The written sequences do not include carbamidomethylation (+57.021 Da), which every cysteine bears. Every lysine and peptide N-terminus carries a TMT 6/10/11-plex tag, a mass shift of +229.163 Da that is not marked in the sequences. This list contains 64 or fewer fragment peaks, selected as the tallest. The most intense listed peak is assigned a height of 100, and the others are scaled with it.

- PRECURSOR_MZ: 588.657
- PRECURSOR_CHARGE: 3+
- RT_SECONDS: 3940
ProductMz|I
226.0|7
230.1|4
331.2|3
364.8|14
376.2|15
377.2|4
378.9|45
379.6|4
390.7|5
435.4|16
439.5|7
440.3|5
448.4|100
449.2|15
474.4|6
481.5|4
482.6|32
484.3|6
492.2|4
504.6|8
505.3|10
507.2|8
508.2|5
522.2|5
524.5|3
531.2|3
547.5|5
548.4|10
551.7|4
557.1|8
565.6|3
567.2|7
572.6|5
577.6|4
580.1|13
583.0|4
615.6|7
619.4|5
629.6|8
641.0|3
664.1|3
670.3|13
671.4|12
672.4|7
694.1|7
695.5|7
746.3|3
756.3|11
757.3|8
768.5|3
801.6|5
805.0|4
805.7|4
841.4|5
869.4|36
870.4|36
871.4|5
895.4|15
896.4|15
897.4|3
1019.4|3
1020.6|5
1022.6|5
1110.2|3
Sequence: EYPHLPQYMK - 99%
Mods: only the fixed ones
Calculated monoisotopic mass: 1762.9482 Da
Bonds covered: 7 of 9
Protein match: Collagen alpha-1(VIII) chain (COL8A1, P27658)
Protein's organism: Homo sapiens
Residues the ladder does not order: E1-Y2, P6-Q7
Fragment annotation: a1 = 331.2 | y1 = 376.2 | y1 isotope = 377.2 | b4 2+ = 378.9 | b5 2+ = 435.4 | y5 2+ = 448.4 | y2 = 507.2 | b2 = 522.2 | b3 = 619.4 | b8 2+ = 629.6 | y3 = 670.3 | b4 = 756.3 | b5 = 869.4 | y5 = 895.4

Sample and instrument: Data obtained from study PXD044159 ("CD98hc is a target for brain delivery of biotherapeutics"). Sample origin: Homo sapiens. Brain capillaries lysed in DDM buffer, sonicated, reduced/alkylated, TCA-precipitated, LysC/trypsin digested, TMT 10-plex labelled, pooled, high-pH reversed-phase fractionated into 8 fractions; LC-MS2/MS3 on Orbitrap Fusion. For digestion, trypsin was used. Acquisition: CID on Orbitrap Fusion. The fragment scans are low resolution (about ±0.5 m/z).